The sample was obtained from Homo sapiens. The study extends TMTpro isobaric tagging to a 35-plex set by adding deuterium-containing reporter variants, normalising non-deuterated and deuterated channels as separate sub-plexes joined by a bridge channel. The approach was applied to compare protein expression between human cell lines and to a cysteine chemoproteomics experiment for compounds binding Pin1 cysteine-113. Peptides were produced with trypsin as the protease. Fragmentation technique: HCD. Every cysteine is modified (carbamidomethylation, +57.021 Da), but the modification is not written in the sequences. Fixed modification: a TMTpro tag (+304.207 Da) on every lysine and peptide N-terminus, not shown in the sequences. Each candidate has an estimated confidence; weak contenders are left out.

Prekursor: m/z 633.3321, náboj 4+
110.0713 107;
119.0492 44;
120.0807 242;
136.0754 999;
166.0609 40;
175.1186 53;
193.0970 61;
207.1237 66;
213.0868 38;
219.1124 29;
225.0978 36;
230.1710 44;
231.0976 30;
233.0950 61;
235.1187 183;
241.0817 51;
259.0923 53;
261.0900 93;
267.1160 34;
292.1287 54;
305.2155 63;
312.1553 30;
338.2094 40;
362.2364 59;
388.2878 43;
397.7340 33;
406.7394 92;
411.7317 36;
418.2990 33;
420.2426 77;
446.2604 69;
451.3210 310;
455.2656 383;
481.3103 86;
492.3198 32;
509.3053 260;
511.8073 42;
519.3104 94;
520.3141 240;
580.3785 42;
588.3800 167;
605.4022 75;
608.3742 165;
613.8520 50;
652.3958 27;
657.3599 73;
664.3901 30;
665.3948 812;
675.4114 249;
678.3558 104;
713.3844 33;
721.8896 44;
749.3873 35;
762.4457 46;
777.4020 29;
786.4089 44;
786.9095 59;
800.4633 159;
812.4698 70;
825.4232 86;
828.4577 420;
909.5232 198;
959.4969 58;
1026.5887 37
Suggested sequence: GFVGYMEESGFLPHSHK 99%
Modified residues: only the fixed ones; Molecular formula: C104[13C]14H174N24[15N]4O31S; Monoisotopic mass: 2529.2972 Da; Share of listed intensity explained: 80%; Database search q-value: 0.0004; Protein match: Transmembrane 9 superfamily member 1 (TM9SF1, O15321); Location: 140-156; Observed mass: 2529.299 Da
Marked peaks:
110.0713 107 Imm-H;
119.0492 44 none;
120.0807 242 Imm-F;
136.0754 999 Imm-Y;
166.0609 40 none;
175.1186 53 none;
193.0970 61 none;
207.1237 66 internal-PH-CO;
213.0868 38 none;
219.1124 29 none;
225.0978 36 internal-HS;
230.1710 44 none;
231.0976 30 internal-EE-CO;
233.0950 61 internal-ME-CO;
235.1187 183 internal-PH;
241.0817 51 internal-EE-H2O;
259.0923 53 internal-EE;
261.0900 93 internal-ME;
267.1160 34 none;
292.1287 54 internal-SGF;
305.2155 63 cleaved tag;
312.1553 30 none;
338.2094 40 y3++;
362.2364 59 b1;
388.2878 43 none;
397.7340 33 y4-H2O++;
406.7394 92 y4++;
411.7317 36 none;
418.2990 33 none;
420.2426 77 none;
446.2604 69 y5-H2O++;
451.3210 310 y1;
455.2656 383 y5++;
481.3103 86 a2;
492.3198 32 none;
509.3053 260 b2;
511.8073 42 y6++;
519.3104 94 none;
520.3141 240 none;
580.3785 42 a3;
588.3800 167 y2;
605.4022 75 none;
608.3742 165 b3;
613.8520 50 y8++;
652.3958 27 none;
657.3599 73 none;
664.3901 30 none;
665.3948 812 b4;
675.4114 249 y3;
678.3558 104 none;
713.3844 33 none;
721.8896 44 y10++;
749.3873 35 none;
762.4457 46 none;
777.4020 29 y11-H2O++;
786.4089 44 y11++;
786.9095 59 y11++ 13C;
800.4633 159 a5;
812.4698 70 y4;
825.4232 86 none;
828.4577 420 b5;
909.5232 198 y5;
959.4969 58 b6;
1026.5887 37 none